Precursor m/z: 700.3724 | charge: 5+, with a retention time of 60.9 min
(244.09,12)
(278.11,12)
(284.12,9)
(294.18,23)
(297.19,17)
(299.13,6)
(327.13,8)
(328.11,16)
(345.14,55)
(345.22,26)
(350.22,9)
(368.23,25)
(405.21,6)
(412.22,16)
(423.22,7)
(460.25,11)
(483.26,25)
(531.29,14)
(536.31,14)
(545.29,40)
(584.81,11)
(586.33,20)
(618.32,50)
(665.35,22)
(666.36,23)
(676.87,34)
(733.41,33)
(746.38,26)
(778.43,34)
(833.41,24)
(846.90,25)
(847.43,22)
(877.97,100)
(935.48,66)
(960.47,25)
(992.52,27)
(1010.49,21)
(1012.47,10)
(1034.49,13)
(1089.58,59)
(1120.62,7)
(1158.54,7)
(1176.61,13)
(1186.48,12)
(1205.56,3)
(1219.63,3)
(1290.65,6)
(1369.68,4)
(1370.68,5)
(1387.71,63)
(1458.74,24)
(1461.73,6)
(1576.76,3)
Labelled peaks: 345.22 is y3 +GLR, 460.25 is y4 +D, 531.29 is y5 +A, 618.32 is y6 +S, 746.38 is y7 +Q, 833.41 is y8 +S, 1034.49 is y10 +NS, 846.90 is y15(2+), 960.47 is y17(2+) +NI, 584.81 is b10(2+), 676.87 is b12(2+) +IA, 733.41 is b13(2+) +L, 244.09 is int(ADG)
Call: LHNK[Methyl]PTFSQTIALLNIYRNPQNSSQSADGLR [0.35]; none of these [0.65]
Observed mass: 3496.826 Da

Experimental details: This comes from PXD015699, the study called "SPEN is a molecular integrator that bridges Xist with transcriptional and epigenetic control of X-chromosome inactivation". The sample analysed here came from Mus musculus. Sample conditions: material: nuclear extract; extract: GFP-trap immunoprecipitate. Digest: trypsin. Spectra were acquired by HCD fragmentation; the instrument was Q Exactive HF-X.